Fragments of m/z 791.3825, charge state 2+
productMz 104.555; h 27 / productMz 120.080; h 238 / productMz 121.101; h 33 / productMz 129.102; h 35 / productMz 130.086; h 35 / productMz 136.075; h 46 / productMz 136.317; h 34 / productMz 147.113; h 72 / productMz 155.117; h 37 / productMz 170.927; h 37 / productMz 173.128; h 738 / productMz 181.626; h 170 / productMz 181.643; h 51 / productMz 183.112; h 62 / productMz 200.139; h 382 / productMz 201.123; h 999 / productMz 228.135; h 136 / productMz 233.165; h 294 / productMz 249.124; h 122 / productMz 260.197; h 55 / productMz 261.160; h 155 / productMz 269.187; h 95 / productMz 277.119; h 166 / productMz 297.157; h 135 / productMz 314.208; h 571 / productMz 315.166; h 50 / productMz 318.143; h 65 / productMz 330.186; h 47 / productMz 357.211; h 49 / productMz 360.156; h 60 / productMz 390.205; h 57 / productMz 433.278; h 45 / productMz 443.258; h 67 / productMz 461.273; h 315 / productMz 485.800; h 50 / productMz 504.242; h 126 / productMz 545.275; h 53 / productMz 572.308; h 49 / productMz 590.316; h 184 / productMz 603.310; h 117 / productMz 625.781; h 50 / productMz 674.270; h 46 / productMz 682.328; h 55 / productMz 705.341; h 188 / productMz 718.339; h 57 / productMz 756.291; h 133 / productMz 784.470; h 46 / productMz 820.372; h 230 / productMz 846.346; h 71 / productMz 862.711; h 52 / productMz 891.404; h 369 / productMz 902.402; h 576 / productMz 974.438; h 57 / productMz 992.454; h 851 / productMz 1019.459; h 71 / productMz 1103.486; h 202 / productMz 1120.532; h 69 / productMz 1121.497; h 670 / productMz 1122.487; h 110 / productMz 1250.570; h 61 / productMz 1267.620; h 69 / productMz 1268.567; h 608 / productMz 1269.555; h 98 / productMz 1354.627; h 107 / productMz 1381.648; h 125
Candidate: SLLFETADDESNIK [0.99]
PTMs: none
Chemical formula: C68H108N16O27
Calculated mass: 1580.7570 Da
Precursor mass error: -4.1 ppm
From protein: Protein NRT1/ PTR FAMILY 8.1 (NPF8.1, Q9M390)
Position in protein: 268-281
Protein's organism: Arabidopsis thaliana
Fragment ions: {"y1 +K": 147.113, "y2 +I": 260.197, "y6": 705.341, "y7 +D": 820.372, "y8 +A": 891.404, "y11 +FET": 1268.567, "y12 +L": 1381.648, "b2 +SL": 201.123, "b3 +L": 314.208, "b4 +F": 461.273, "b5 +E": 590.316, "b9": 992.454, "b10 +E": 1121.497, "y1-H2O": 129.102, "y1-NH3": 130.086, "y3-NH3": 357.211, "y4-H2O": 443.258, "y11-H2O²⁺": 625.781, "y12-H2O²⁺": 682.328, "b2-H2O": 183.112, "b5-H2O": 572.308, "b9-H2O": 974.438, "b10-H2O": 1103.486, "a2": 173.128, "a4": 433.278, "NI-CO internal": 200.139, "NI internal": 228.135, "LF-CO internal": 233.165, "FE-CO internal": 249.124, "LF internal": 261.160, "FE internal": 277.119, "SNI-H2O internal": 297.157, "SNI internal": 315.166, "LFE internal": 390.205, "Imm-F": 120.080}

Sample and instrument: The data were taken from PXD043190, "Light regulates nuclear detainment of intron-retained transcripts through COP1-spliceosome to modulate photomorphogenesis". The origin of the sample is Arabidopsis thaliana. Conditions of this sample: genotype: DCS1 overexpression (YFP tag); treatment: immunoprecipitation bait DCS1 (YFP tag). Proteins were subjected to digestion with trypsin. The spectra come from Orbitrap Fusion, and fragmentation was by HCD.